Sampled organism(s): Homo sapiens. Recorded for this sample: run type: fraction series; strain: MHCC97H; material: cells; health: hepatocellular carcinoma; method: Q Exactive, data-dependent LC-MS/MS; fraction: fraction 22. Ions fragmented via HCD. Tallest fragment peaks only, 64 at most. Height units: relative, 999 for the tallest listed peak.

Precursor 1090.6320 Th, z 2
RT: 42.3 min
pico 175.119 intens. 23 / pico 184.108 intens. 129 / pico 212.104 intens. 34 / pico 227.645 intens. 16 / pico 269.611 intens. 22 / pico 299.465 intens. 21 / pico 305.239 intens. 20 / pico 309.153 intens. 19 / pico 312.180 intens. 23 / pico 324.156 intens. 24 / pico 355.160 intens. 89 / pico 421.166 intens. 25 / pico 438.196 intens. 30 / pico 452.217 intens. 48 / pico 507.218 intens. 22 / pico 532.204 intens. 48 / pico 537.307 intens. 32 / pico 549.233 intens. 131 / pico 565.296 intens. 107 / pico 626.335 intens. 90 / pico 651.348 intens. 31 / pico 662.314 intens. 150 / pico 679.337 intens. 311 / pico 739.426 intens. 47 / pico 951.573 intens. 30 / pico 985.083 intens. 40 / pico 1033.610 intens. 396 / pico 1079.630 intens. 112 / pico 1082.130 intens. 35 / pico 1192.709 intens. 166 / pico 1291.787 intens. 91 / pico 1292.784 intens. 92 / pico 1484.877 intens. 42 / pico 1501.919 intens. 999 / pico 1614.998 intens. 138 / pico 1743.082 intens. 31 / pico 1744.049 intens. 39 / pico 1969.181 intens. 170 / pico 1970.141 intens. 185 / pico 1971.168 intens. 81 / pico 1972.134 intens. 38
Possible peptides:
#1 NPPEQLPIVLQVLLSQVHR, probability 99%
Modified residues: none; Chemical formula: C99H166N28O27; Calculated monoisotopic mass: 2179.2477 Da; Mass error: +0.8 ppm; Share of listed intensity explained: 87%; Backbone bonds with an ion: 14 of 18; Protein: Regulatory-associated protein of mTOR (RPTOR, Q8N122); Residues: 428-446; Organism: Homo sapiens
Fragment matches:
pico 175.119 intens. 23 y1+ / pico 184.108 intens. 129 a2+ / pico 212.104 intens. 34 b2+ / pico 227.645 intens. 16 ? / pico 269.611 intens. 22 ? / pico 299.465 intens. 21 ? / pico 305.239 intens. 20 ? / pico 309.153 intens. 19 b3+ / pico 312.180 intens. 23 y2+ / pico 324.156 intens. 24 int PPE / pico 355.160 intens. 89 int PEQ / pico 421.166 intens. 25 b4-NH3+ / pico 438.196 intens. 30 b4+ / pico 452.217 intens. 48 int PPEQ / pico 507.218 intens. 22 ? / pico 532.204 intens. 48 ? / pico 537.307 intens. 32 ? / pico 549.233 intens. 131 b5-NH3+ / pico 565.296 intens. 107 int PPEQL / pico 626.335 intens. 90 y5+ / pico 651.348 intens. 31 a6+ / pico 662.314 intens. 150 b6-NH3+ / pico 679.337 intens. 311 b6+ / pico 739.426 intens. 47 y6+ / pico 951.573 intens. 30 y8+ / pico 985.083 intens. 40 y17++ / pico 1033.610 intens. 396 y18++ / pico 1079.630 intens. 112 y9+ / pico 1082.130 intens. 35 precursor-NH3++ / pico 1192.709 intens. 166 y10+ / pico 1291.787 intens. 91 y11+ / pico 1292.784 intens. 92 y11+ isotope / pico 1484.877 intens. 42 y13-NH3+ / pico 1501.919 intens. 999 y13+ / pico 1614.998 intens. 138 y14+ / pico 1743.082 intens. 31 y15+ / pico 1744.049 intens. 39 ? / pico 1969.181 intens. 170 y17+ / pico 1970.141 intens. 185 ? / pico 1971.168 intens. 81 ? / pico 1972.134 intens. 38 ?